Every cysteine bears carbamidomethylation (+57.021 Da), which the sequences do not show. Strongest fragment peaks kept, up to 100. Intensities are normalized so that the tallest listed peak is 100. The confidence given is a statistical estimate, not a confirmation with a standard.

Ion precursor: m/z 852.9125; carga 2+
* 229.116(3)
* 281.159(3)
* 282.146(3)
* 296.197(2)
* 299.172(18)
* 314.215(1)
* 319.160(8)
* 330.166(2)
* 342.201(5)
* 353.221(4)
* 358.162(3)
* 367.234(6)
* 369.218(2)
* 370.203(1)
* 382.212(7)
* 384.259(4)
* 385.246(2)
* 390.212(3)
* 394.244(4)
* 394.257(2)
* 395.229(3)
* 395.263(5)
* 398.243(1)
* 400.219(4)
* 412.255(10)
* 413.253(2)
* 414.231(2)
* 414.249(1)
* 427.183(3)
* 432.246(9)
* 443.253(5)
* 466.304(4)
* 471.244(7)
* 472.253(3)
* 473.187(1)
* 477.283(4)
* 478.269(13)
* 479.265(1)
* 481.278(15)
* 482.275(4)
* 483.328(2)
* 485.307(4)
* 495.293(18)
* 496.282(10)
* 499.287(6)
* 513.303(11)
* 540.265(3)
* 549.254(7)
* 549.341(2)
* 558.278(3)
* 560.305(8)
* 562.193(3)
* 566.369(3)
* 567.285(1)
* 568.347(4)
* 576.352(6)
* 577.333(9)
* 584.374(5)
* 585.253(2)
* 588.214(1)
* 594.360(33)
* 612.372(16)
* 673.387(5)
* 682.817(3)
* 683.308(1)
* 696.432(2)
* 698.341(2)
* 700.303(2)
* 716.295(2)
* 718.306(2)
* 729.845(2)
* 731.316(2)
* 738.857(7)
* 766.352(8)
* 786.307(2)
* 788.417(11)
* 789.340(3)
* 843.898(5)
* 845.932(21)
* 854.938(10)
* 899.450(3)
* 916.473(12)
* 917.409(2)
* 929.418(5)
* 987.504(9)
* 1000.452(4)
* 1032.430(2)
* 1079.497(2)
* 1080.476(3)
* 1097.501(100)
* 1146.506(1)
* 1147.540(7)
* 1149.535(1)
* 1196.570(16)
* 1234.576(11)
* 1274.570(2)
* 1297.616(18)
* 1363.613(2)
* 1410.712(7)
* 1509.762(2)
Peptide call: IDLESCAQDLQIGDK [99%]
Chemical formula: C70H117N19O28S | Precursor error: +4.0 ppm | Matched intensity: 27% | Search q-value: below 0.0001 | Observed mass: 1703.810 Da
Fragment annotation:
319.160 y3
432.246 y4
560.305 y5
673.387 y6
788.417 y7
916.473 y8
987.504 y9
1147.540 y10
1234.576 y11
1363.613 y12
738.857 y13^2
229.116 b2
342.201 b3
471.244 b4
558.278 b5
718.306 b6
789.340 b7
917.409 b8
1032.430 b9
414.231 y4-H2O
899.450 y8-NH3
729.845 y13-H2O^2
540.265 b5-H2O
700.303 b6-H2O
443.253 a4
843.898 prec-H2O^2
299.172 int QIG
330.166 int LES
358.162 int DLE
412.255 int LQIG

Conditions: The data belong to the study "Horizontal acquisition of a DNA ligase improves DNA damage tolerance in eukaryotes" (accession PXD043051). The material is from Adineta vaga. Conditions of this sample: material: whole animal soluble protein extract. Proteins were digested with trypsin. Mass spectrometer used: timsTOF Pro.